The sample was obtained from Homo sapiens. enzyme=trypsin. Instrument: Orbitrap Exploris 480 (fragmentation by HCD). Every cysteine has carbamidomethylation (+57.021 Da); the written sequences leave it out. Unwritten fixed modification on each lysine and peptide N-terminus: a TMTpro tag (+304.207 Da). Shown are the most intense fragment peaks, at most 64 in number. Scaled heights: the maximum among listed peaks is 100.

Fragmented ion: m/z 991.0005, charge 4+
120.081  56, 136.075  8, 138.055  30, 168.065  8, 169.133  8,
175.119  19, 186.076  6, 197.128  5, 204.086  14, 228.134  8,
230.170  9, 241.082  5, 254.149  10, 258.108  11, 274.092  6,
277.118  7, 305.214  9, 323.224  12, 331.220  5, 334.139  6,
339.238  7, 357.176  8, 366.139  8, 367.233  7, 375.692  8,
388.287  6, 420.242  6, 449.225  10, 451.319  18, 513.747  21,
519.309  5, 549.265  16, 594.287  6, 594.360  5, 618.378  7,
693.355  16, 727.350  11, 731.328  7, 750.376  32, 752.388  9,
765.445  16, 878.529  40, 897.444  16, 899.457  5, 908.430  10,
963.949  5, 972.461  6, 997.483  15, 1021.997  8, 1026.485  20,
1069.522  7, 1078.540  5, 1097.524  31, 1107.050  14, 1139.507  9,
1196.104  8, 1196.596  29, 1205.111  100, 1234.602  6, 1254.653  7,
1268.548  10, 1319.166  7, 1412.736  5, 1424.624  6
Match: ECVGFEAVQEVPVGLVQPASATLYDYYNPERR (near certain)
Theoretical neutral mass: 3959.9688 Da
Precursor error: +1.0 ppm
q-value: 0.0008
Measured neutral mass: 3959.973 Da
Interpreted peaks:
120.081  56 [immonium F], 136.075  8 [immonium Y], 138.055  30 [?], 168.065  8 [?], 169.133  8 [int(VP-CO)],
175.119  19 [y1], 186.076  6 [?], 197.128  5 [int(VP)], 204.086  14 [?], 228.134  8 [int(VQ)],
230.170  9 [?], 241.082  5 [?], 254.149  10 [int(PVG)], 258.108  11 [int(QE)], 274.092  6 [?],
277.118  7 [int(FE)], 305.214  9 [tag ion], 323.224  12 [?], 331.220  5 [y2], 334.139  6 [int(GFE)],
339.238  7 [?], 357.176  8 [int(VQE)], 366.139  8 [?], 367.233  7 [int(PVGL)], 375.692  8 [?],
388.287  6 [?], 420.242  6 [?], 449.225  10 [?], 451.319  18 [?], 513.747  21 [?],
519.309  5 [?], 549.265  16 [?], 594.287  6 [b2], 594.360  5 [int(PVGLVQ)], 618.378  7 [?],
693.355  16 [b3], 727.350  11 [?], 731.328  7 [?], 750.376  32 [b4], 752.388  9 [?],
765.445  16 [?], 878.529  40 [?], 897.444  16 [b5], 899.457  5 [?], 908.430  10 [y15^2],
963.949  5 [y16-NH3^2], 972.461  6 [y16^2], 997.483  15 [y7], 1021.997  8 [y17^2], 1026.485  20 [b6],
1069.522  7 [a7], 1078.540  5 [y18^2], 1097.524  31 [b7], 1107.050  14 [y19^2], 1139.507  9 [?],
1196.104  8 [y21-H2O^2], 1196.596  29 [b8], 1205.111  100 [y21^2], 1234.602  6 [?], 1254.653  7 [y22^2],
1268.548  10 [?], 1319.166  7 [y23^2], 1412.736  5 [?], 1424.624  6 [?]